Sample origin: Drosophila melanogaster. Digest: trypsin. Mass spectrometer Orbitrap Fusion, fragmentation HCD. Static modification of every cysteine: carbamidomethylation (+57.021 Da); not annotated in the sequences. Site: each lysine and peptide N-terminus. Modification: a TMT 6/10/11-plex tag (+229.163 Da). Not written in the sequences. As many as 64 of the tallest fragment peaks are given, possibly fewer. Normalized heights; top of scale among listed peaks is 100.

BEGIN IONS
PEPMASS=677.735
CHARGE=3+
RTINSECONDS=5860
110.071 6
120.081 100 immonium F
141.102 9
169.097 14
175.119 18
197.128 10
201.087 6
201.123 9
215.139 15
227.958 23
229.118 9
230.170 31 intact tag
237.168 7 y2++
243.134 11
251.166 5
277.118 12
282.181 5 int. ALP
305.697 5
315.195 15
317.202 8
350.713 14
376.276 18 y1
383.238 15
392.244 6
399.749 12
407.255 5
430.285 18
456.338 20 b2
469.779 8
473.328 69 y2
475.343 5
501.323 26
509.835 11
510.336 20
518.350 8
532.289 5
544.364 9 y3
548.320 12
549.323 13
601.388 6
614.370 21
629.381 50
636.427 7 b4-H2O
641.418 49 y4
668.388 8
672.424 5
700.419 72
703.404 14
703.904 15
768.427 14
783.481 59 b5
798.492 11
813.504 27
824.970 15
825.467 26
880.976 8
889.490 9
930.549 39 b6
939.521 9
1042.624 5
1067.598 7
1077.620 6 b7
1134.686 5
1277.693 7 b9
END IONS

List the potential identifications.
{"LLPTEFFEALPAPK": "99%"}

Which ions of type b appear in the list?
b2, b5, b6, b7 and b9.